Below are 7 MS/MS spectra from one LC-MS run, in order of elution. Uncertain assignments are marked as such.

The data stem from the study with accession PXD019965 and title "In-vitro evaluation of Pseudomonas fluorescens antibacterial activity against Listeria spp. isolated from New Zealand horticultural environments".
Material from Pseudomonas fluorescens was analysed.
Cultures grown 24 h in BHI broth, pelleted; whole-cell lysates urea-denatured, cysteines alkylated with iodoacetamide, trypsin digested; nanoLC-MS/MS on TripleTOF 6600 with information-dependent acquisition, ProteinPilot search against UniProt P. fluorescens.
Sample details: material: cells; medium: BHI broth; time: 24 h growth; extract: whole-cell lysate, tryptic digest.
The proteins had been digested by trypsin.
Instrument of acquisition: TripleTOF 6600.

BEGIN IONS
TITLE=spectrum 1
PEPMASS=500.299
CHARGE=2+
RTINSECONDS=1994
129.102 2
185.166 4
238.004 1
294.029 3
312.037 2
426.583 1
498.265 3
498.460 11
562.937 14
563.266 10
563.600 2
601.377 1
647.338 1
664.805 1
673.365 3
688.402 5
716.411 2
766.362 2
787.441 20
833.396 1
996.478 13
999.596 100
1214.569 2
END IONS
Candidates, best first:
#1 LVADQIRGK (prob. 90%)
Backbone bonds with an ion: 3 of 8; Organism: Pseudomonas fluorescens; Neutral mass: 998.583 Da; Stretches of unproven order: L1-V2, Q5-K9
Labelled peaks: y(5) 601.377 | y(6) 716.411 | y(7) 787.441 | y(1)-H2O 129.102 | a(2) 185.166 | parent 999.596

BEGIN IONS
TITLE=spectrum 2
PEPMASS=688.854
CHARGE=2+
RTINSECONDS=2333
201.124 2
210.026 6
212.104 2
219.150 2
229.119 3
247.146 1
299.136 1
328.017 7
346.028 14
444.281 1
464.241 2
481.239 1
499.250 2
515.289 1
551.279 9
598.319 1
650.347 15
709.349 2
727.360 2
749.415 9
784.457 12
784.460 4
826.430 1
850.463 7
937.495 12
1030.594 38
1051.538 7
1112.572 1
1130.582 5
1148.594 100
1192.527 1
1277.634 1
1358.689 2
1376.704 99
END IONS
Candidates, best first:
#1 VEPNSTVVSTSTR (prob. 99%)
Backbone bonds with an ion: 9 of 12; Neutral mass: 1375.693 Da; Stretches of unproven order: T10-R13
Labelled peaks: y(4) 464.241 | y(5) 551.279 | y(6) 650.347 | y(7) 749.415 | y(8) 850.463 | y(9) 937.495 | y(10) 1051.538 | y(11) 1148.594 | y(12) 1277.634 | b(2) 229.119 | b(7) 727.360 | b(8) 826.430 | y(11)-H2O 1130.582 | b(7)-H2O 709.349 | a(2) 201.124 | parent 1376.704 | PN internal 212.104 | PNS internal 299.136 | PNSTV internal 499.250 | PNSTVV internal 598.319

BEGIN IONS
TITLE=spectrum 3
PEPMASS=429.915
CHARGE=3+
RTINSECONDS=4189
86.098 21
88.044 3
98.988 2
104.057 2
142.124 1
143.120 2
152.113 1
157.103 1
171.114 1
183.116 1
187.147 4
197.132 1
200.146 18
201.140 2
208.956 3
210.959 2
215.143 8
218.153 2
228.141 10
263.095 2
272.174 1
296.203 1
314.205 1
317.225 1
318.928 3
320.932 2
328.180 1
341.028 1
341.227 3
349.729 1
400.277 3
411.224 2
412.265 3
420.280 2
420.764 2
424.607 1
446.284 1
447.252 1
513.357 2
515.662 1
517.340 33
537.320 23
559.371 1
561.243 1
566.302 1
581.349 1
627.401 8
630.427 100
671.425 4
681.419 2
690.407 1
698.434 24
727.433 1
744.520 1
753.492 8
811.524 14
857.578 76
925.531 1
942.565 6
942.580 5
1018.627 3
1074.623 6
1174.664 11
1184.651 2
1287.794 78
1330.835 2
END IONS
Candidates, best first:
#1 LTMMIANLKPR (prob. 99%)
Backbone bonds with an ion: 9 of 10; Organism: Pseudomonas fluorescens; Neutral mass: 1286.723 Da; Stretches of unproven order: P10-R11
Labelled peaks: y(2) 272.174 | y(3) 400.277 | y(4) 513.357 | y(5) 627.401 | y(5)²⁺ 314.205 | y(6) 698.434 | y(6)²⁺ 349.729 | y(7) 811.524 | y(8) 942.565 | y(10) 1174.664 | b(2) 215.143 | y(6)-NH3 681.419 | y(8)-NH3 925.531 | b(2)-H2O 197.132 | a(2) 187.147 | Imm-L/I 86.098 | Imm-M 104.057

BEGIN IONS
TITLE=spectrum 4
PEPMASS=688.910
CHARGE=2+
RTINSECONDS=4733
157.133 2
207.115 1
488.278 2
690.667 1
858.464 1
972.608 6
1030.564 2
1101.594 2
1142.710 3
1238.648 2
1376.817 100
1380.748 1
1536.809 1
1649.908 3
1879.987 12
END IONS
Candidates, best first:
#1 YAGIGDIIKVTVK (prob. 60%)
Neutral mass: 1375.805 Da
Labelled peaks: y(9) 972.608 | y(11) 1142.710 | a(2) 207.115 | parent 1376.817
Probably co-isolated: AITELAVQHATAEQIAELR, 3+, precursor 688.71. Ions: y(7) 858.464 | y(10) 1101.594 | y(11) 1238.648 | y(14) 1536.809 | y(17) 1879.987

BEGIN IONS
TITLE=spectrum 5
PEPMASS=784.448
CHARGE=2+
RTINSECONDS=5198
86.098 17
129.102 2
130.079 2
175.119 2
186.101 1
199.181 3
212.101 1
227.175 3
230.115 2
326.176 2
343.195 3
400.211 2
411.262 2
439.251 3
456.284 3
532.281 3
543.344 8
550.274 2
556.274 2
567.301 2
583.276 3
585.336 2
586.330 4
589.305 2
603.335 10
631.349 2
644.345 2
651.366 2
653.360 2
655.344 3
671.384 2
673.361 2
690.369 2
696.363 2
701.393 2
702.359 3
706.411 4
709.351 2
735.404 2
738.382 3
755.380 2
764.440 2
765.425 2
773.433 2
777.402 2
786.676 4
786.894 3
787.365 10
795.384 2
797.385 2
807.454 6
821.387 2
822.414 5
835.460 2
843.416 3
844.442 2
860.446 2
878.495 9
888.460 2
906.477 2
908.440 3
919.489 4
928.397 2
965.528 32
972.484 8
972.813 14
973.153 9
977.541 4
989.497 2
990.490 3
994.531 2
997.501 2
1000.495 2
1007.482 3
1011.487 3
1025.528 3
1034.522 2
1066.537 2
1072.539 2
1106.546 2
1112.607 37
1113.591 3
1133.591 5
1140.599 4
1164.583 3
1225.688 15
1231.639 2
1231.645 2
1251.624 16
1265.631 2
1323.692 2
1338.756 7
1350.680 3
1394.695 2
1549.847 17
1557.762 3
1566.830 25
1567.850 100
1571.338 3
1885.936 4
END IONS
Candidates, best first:
#1 QTLLFSATYPVSIK (prob. 90%)
Backbone bonds with an ion: 8 of 13; Neutral mass: 1566.881 Da; Stretches of unproven order: Q1-T2, P10-K14
Labelled peaks: y(5) 543.344 | y(6) 706.411 | y(7) 807.454 | y(8) 878.495 | y(9) 965.528 | y(10) 1112.607 | y(11) 1225.688 | y(12) 1338.756 | b(2) 230.115 | b(3) 343.195 | b(4) 456.284 | b(6) 690.369 | b(9) 1025.528 | y(1)-H2O 129.102 | b(2)-H2O 212.101 | b(3)-NH3 326.176 | b(4)-NH3 439.251 | b(5)-H2O 585.336 | b(5)-NH3 586.330 | b(6)-NH3 673.361 | b(8)-H2O 844.442 | Imm-L/I 86.098

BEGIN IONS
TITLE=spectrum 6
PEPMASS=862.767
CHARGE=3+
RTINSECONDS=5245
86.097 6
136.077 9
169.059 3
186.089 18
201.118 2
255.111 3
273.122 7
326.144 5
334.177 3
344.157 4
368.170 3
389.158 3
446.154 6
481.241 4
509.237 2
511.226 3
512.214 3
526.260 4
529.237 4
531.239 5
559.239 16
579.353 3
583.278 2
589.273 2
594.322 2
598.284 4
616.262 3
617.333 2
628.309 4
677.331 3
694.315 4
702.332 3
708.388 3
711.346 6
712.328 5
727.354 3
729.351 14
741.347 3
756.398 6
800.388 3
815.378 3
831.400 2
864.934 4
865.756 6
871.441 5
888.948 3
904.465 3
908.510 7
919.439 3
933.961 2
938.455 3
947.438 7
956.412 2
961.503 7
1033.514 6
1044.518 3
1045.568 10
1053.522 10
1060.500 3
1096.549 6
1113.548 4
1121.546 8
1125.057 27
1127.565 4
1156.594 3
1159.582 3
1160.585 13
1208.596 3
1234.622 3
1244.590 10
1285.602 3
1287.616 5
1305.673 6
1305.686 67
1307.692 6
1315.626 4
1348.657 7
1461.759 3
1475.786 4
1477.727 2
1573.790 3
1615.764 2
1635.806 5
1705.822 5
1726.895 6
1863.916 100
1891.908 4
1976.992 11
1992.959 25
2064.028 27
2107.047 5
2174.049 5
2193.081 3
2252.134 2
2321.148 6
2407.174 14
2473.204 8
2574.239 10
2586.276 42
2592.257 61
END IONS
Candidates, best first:
#1 IGYFLTDDLSLNLSYDKTNHTR (prob. 99%)
Backbone bonds with an ion: 15 of 21; Neutral mass: 2585.279 Da; Stretches of unproven order: D8-S10, S14-Y15, T18-N19, H20-R22
Labelled peaks: y(5) 628.309 | y(6) 756.398 | y(7) 871.441 | y(9) 1121.546 | y(10) 1234.622 | y(11) 1348.657 | y(12) 1461.759 | y(15)²⁺ 888.948 | y(16) 1891.908 | y(17) 1992.959 | y(18)²⁺ 1053.522 | y(20)²⁺ 1208.596 | y(21) 2473.204 | b(3) 334.177 | b(4) 481.241 | b(5) 594.322 | b(19) 2174.049 | y(8)-NH3²⁺ 509.237 | y(18)-H2O²⁺ 1044.518 | parent 2586.276 | Imm-L/I 86.097 | Imm-Y 136.077

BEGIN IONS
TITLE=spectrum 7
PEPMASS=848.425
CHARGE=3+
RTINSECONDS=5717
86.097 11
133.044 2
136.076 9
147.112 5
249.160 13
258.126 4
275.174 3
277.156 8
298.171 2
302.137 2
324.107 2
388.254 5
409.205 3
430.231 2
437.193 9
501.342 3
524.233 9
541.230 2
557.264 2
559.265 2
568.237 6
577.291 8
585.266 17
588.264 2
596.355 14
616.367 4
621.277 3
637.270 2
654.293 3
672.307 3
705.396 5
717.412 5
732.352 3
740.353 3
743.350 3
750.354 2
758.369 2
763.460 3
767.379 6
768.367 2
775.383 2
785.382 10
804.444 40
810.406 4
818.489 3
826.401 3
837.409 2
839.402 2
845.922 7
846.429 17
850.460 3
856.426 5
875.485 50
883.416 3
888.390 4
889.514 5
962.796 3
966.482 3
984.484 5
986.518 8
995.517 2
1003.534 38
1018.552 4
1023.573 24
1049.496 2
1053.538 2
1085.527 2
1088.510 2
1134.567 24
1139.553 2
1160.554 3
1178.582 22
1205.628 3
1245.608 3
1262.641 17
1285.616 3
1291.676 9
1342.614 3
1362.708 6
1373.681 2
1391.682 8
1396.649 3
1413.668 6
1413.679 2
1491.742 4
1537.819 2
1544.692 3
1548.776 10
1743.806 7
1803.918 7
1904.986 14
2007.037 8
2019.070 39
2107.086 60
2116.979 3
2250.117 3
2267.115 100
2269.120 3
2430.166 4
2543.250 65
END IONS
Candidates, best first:
#1 IYC[Carbamidomethyl]TTTIAAGEAIC[Carbamidomethyl]EALKFGPEK (prob. 99%)
Backbone bonds with an ion: 21 of 22; Organism: Pseudomonas fluorescens; Neutral mass: 2542.253 Da; Stretches of unproven order: G20-P21
Labelled peaks: y(1) 147.112 | y(4) 430.231 | y(5) 577.291 | y(6) 705.396 | y(7) 818.489 | y(8) 889.514 | y(9) 1018.552 | y(10) 1178.582 | y(11) 1291.676 | y(12) 1362.708 | y(13) 1491.742 | y(14) 1548.776 | y(15)²⁺ 810.406 | y(16)²⁺ 845.922 | y(17) 1803.918 | y(18) 1904.986 | y(19)²⁺ 1003.534 | y(20) 2107.086 | y(21) 2267.115 | y(22) 2430.166 | b(2) 277.156 | b(3) 437.193 | b(21)²⁺ 1134.567 | y(10)-H2O 1160.554 | y(16)-NH3²⁺ 837.409 | b(5)-H2O 621.277 | b(21)-H2O 2250.117 | a(2) 249.160 | parent 2543.250 | Imm-L/I 86.097 | Imm-C(cam) 133.044 | Imm-Y 136.076